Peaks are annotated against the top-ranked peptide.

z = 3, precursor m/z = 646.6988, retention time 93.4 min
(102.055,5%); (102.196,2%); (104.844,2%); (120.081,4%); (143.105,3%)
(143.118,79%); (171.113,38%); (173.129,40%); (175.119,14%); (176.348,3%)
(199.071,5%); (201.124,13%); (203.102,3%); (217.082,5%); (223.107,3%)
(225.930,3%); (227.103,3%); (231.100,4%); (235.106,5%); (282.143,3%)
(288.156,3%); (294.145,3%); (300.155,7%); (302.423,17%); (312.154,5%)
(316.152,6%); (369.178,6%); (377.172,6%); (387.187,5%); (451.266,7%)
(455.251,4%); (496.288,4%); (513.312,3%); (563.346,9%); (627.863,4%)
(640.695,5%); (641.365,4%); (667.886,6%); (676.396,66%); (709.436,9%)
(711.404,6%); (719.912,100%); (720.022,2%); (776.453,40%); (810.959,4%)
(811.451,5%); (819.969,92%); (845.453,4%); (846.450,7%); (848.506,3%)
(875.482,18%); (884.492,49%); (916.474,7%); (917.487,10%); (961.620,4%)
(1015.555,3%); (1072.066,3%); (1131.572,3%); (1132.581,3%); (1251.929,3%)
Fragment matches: 175.119: y1 +R, 513.312: y4 +PQL, 709.436: y6 +PV, 563.346: y9++ +FLR, 627.863: y10++ +E, 676.396: y11++ +P, 719.912: y12++ +S, 776.453: y13++ +L, 819.969: y14++ +S, 884.492: y15++ +E, 171.113: b2 +GL, 300.155: b3 +E, 387.187: b4 +S, 496.288: y4-NH3, 848.506: y7-NH3, 667.886: y11-NH3++, 711.404: y12-NH3++, 810.959: y14-H2O++, 811.451: y14-NH3++, 875.482: y15-H2O++, 282.143: b3-H2O, 369.178: b4-H2O, 143.118: a2, 640.695: precursor-H2O+++, 173.129: SL-CO internal, 199.071: ES-H2O internal, 201.124: SL internal, 217.082: ES internal, 227.103: PE internal, 288.156: SLS internal, 102.055: imm E, 120.081: imm F
Best match: GLESLSPEFLRPVPQLR
Est. probability: 0.99
Modified residues: none
Monoisotopic mass: 1937.0734 Da
Error: +0.6 ppm
Share of listed intensity explained: 84%
Source protein: Leucine-rich alpha-2-glycoprotein (LRG1, P02750)
Protein positions: 103-119
Taxon: Homo sapiens
Precursor neutral mass: 1937.075 Da
Peptide ends: one end was not made by the enzyme

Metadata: The material is from Homo sapiens. Recorded for this sample: material: synovial fluid; clinical group: knee osteoarthritis. Digested with trypsin. Measured on Q Exactive HF-X (HCD).